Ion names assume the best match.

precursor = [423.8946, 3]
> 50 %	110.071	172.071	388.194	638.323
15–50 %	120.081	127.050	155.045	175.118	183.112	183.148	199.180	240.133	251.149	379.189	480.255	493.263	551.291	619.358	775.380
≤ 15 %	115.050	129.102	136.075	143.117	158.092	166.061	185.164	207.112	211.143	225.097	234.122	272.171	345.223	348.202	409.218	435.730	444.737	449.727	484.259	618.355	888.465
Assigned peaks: 110.07 is imm. H, 120.08 is imm. F, 155.05 is b2-NH3, 158.09 is y1-NH3, 172.07 is b2, 175.12 is y1, 183.15 is int. LP-CO, 211.14 is int. LP, 225.10 is int. HS, 251.15 is int. LH, 348.20 is int. PLH, 379.19 is y7-H2O 2+, 388.19 is y7 2+, 409.22 is y3, 435.73 is y8-H2O 2+, 444.74 is y8 2+, 480.26 is y4, 484.26 is y9-H2O 2+, 493.26 is y9 2+, 551.29 is y5, 638.32 is y6, 775.38 is y7, 888.47 is y8
Possible identities:
  GNLPLHSAASFR (secure, 99%)
PTMs: none | Calculated monoisotopic mass: 1268.6626 Da | Intensity explained: 74% | Taxon: Phaeodactylum tricornutum | Neutral mass: 1268.662 Da

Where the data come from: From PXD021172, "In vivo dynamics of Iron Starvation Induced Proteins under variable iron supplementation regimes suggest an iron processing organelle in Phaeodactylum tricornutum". Taxon: Phaeodactylum tricornutum. Experimental condition: material: cells. Proteins were cut into peptides with trypsin. The instrument in this experiment was Q Exactive Plus.